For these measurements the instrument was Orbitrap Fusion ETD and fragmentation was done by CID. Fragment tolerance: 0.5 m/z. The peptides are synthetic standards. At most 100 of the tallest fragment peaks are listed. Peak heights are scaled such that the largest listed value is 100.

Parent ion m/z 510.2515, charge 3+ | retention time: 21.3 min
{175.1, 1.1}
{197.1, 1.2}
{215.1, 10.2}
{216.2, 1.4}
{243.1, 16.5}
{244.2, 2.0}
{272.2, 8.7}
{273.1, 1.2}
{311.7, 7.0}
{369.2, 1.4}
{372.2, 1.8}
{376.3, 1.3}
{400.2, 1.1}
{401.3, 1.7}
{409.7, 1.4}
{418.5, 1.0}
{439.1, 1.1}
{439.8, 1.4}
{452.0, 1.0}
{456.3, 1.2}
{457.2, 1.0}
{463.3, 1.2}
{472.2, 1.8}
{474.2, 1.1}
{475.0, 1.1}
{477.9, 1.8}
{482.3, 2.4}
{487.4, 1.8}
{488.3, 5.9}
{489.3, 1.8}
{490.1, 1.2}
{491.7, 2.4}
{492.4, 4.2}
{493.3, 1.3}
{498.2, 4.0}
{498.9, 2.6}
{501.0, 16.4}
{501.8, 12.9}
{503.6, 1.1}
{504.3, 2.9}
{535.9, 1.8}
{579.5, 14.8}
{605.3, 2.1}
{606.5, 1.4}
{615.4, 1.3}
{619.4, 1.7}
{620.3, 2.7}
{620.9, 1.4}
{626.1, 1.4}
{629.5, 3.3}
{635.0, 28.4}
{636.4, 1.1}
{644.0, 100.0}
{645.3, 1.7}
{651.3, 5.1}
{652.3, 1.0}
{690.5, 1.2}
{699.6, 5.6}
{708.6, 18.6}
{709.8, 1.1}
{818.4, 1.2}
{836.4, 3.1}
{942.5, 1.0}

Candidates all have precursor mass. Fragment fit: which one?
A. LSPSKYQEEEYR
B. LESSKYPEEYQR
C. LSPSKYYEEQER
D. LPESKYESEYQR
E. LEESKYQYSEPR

E.

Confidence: very high
Identified fragments: 644.0 = y10++ | 635.0 = y10-H2O++ | 708.6 = y11++ | 243.1 = b2+ | 579.5 = y9++ | 215.1 = a2+ | 272.2 = y2+ | 488.3 = y4+ | 699.6 = y11-H2O++ | 651.3 = y5+ | 629.5 = b10++ | 504.3 = parent-H2O+++ | 620.3 = b10-H2O++ | 489.3 = y4+ iso1 | 652.3 = y5+ iso1